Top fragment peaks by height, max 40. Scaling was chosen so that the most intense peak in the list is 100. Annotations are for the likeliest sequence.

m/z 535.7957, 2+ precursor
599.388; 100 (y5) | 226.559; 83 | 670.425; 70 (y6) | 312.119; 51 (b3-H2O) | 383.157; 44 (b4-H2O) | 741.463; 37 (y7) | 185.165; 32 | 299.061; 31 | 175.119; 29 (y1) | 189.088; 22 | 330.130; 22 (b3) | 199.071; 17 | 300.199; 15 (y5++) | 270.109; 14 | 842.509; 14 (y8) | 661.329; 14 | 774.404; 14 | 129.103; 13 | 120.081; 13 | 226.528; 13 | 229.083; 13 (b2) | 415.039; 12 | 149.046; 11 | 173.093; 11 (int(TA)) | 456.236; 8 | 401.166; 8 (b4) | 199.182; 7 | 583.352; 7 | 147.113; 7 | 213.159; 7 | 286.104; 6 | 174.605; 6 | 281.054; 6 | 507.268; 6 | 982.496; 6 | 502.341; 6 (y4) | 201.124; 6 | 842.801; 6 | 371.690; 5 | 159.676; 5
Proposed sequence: (ac)-ADTAAPITIR
Certainty: confident
PTMs: acetylation on the N-terminus; Monoisotopic mass: 1069.5768 Da; Explained intensity: 53%

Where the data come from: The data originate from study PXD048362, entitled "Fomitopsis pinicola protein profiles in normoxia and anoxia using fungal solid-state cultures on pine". This sample is of Fomitopsis pinicola origin. Digestion of the proteins employed trypsin. MS instrument: Orbitrap Exploris 480.